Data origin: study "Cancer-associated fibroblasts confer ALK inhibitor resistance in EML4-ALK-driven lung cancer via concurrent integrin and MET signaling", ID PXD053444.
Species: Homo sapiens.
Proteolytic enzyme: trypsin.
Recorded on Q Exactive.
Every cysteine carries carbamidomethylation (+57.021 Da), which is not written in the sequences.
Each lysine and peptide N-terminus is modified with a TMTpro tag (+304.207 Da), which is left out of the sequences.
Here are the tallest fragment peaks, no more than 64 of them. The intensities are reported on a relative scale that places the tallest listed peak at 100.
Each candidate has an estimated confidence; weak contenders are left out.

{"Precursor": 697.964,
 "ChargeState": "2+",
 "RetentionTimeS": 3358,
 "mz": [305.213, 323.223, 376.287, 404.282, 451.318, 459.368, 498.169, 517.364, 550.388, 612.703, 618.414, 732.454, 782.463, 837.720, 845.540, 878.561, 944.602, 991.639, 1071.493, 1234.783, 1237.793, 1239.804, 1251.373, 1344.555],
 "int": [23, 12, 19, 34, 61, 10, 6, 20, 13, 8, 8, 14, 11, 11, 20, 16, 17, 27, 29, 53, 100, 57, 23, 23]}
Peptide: VITNLVK
Confidence: firm, 99%
Theoretical neutral mass: 1393.9154 Da
Share of listed intensity explained: 44%
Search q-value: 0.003
Taxon: Homo sapiens
Observed mass: 1393.913 Da
Order not shown by the fragments: none
Fragment ions: 451.32: y1; 550.39: y2; 878.56: y5; 991.64: y6; 404.28: b1; 517.36: b2; 618.41: b3; 732.45: b4; 845.54: b5; 944.60: b6; 376.29: a1; 305.21: whole tag